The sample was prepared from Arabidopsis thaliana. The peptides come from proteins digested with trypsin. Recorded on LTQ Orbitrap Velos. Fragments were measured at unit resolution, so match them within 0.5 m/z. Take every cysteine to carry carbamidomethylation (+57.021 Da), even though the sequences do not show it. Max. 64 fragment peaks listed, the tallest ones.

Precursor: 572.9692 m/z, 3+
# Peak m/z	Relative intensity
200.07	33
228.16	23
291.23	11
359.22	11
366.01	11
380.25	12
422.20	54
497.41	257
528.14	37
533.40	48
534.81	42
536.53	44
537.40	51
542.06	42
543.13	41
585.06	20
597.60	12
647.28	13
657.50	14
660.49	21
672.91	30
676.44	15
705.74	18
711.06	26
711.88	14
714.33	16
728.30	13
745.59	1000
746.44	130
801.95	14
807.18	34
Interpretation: VAGHGCFGVSLM[Oxidation]LKPK, 55%; or KRFTEEVIEYFQK, 20%
Different peptides fit this precursor.
Neutral mass: 1715.886 Da
Annotated peaks (best match): 745.59 [y6 or y13^2]; 497.41 [y13^3]; 422.20 [b5]; 200.07 [a3]; 228.16 [b3]